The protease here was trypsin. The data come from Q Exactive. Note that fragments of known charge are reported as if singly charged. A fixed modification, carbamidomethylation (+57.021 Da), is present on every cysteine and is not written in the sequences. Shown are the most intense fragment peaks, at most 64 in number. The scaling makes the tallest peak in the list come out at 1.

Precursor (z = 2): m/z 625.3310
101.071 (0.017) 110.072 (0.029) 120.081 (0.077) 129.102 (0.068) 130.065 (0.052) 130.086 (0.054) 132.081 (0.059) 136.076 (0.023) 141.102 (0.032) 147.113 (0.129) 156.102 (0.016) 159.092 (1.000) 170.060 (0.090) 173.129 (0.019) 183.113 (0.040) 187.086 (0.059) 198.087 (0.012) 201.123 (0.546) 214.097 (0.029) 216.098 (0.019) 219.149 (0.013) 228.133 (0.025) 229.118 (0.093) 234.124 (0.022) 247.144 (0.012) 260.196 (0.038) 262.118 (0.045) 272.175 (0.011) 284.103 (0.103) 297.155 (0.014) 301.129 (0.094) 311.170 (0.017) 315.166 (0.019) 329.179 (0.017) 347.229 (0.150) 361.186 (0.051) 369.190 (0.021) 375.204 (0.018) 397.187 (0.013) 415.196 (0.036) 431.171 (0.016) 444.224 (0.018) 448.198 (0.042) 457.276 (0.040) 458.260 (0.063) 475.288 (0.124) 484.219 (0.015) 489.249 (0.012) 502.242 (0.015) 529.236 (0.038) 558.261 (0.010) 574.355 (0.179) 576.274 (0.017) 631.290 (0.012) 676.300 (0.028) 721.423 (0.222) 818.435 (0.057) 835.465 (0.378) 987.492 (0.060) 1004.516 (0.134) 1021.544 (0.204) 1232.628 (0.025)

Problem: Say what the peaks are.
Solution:
- 101.07: immonium Q
- 120.08: immonium F
- 129.10: y1-H2O
- 130.09: y1-NH3
- 147.11: y1
- 159.09: immonium W
- 198.09: internal QS-H2O
- 201.12: a2
- 216.10: internal QS
- 219.15: internal FV-CO
- 228.13: internal VQ
- 229.12: b2
- 234.12: internal NF-CO
- 247.14: internal FV
- 260.20: y2
- 262.12: internal NF
- 297.16: internal VQS-H2O
- 301.13: internal WN
- 311.17: internal QSL-H2O
- 315.17: internal VQS
- 329.18: internal QSL
- 347.23: y3
- 361.19: internal NFV
- 375.20: internal FVQ
- 397.19: b3-H2O
- 415.20: b3
- 448.20: internal WNF
- 457.28: y4-H2O
- 458.26: y4-NH3
- 475.29: y4
- 489.25: internal NFVQ
- 529.24: b4
- 574.36: y5
- 721.42: y6
- 818.44: y7-NH3
- 835.47: y7
- 1004.52: y8-NH3
- 1021.54: y8

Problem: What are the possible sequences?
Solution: DLWNFVQSLK
Probability correct: 0.99

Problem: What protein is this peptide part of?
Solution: Nucleophosmin (npm1b, Q566X7), residues 297 to 306.

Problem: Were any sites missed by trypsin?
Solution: No site was missed.